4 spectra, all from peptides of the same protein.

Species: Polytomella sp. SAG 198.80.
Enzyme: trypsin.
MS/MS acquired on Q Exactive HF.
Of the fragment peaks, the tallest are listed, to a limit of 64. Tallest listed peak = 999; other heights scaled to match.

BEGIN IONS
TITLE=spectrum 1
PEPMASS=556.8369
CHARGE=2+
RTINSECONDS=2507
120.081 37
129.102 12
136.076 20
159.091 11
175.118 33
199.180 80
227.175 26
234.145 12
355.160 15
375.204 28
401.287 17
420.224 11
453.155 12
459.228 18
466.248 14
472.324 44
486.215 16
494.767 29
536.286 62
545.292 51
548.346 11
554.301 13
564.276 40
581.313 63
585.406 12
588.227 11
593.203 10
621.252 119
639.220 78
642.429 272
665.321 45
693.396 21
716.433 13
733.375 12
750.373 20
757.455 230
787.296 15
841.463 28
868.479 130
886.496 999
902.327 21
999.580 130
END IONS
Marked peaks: 175.118 y1 +R; 401.287 y3 +LL; 472.324 y4 +A; 585.406 y5 +L; 642.429 y6 +G; 757.455 y7 +D; 886.496 y8 +E; 999.580 y9 +I; 227.175 b2 +LI; 868.479 y8-H2O; 199.180 a2
Top candidate: LIEDGLALLR, probability 0.99

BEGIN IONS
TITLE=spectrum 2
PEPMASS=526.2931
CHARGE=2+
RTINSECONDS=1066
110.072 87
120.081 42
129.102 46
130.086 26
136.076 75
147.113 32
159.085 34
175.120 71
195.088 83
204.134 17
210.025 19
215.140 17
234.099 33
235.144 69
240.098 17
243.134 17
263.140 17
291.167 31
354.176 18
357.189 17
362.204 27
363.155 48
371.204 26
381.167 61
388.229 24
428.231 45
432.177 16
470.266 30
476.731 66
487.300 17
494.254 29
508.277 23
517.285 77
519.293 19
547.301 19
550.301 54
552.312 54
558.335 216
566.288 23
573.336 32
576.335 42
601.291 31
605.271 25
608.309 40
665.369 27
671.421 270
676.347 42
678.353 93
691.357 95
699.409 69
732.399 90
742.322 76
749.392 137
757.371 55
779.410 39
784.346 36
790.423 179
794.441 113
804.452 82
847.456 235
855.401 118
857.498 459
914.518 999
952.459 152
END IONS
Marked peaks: 175.120 y1 +R; 388.229 y3 +VN; 487.300 y4 +V; 558.335 y5 +A; 671.421 y6 +I; 857.498 y7 +W; 914.518 y8 +G; 195.088 b2 +HG; 381.167 b3 +W; 494.254 b4 +I; 371.204 y3-NH3; 470.266 y4-NH3; 363.155 b3-H2O; 517.285 prec-H2O^2; 428.231 int. GWIA; 110.072 immonium H
Top candidate: HGWIAVVNR, probability 0.99

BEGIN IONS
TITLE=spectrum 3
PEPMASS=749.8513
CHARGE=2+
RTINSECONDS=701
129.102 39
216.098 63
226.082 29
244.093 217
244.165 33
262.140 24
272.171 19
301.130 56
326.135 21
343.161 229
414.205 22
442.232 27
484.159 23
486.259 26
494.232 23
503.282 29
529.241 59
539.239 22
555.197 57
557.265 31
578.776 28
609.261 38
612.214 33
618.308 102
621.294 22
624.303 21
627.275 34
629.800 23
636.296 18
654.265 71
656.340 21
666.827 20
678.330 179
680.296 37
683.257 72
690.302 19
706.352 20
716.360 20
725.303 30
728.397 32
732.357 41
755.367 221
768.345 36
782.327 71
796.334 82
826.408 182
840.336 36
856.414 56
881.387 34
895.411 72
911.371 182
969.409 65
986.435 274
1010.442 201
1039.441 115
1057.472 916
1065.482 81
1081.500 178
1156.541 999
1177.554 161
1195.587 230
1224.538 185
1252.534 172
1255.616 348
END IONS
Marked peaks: 262.140 y2 +DK; 503.282 y4 +QL; 618.308 y5 +D; 755.367 y6 +H; 826.408 y7 +A; 986.435 y8 +C(+57.02); 1057.472 y9 +A; 529.241 y9^2; 1156.541 y10 +V; 578.776 y10^2; 1255.616 y11 +V; 244.093 b2 +NE; 343.161 b3 +V; 442.232 b4 +V; 881.387 b8; 129.102 y1-H2O; 486.259 y4-NH3; 969.409 y8-NH3; 226.082 b2-H2O; 326.135 b3-NH3; 216.098 a2; 484.159 int. C(+57.02)AHD
Top candidate: NEVVAC(+57.02)AHDQLDK, probability 0.99

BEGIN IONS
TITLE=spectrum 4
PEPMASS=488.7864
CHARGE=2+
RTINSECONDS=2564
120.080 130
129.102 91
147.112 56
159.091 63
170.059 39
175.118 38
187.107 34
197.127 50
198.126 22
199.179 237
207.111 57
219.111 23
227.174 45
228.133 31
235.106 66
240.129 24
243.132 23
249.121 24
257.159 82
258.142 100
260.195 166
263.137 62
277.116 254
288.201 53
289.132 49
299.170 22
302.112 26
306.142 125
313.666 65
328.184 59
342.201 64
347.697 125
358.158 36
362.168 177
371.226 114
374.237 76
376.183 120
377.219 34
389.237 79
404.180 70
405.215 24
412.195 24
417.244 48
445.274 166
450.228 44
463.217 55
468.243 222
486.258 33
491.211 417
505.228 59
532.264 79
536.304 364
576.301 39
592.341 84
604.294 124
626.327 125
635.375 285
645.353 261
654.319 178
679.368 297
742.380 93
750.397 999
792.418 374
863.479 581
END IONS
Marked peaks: 147.112 y1 +K; 260.195 y2 +I; 389.237 y3 +E; 536.304 y4 +F; 635.375 y5 +V; 750.397 y6 +D; 863.479 y7 +L; 227.174 b2 +IL; 342.201 b3 +D; 129.102 y1-H2O; 371.226 y3-H2O; 199.179 a2; 328.184 int. LDV; 362.168 int. DVF; 376.183 int. VFE; 491.211 int. DVFE; 120.080 immonium F
Top candidate: ILDVFEIK, probability 0.99

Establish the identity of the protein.
Uncharacterized protein (PPAR00522_LOCUS17192, A0A7S0VAJ5, Polytomella parva).

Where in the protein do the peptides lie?
HGWIAVVNR (236-244), ILDVFEIK (360-367), LIEDGLALLR (410-419), NEVVACAHDQLDK (457-469).

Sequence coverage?
6% of the sequence (40 out of 631 residues).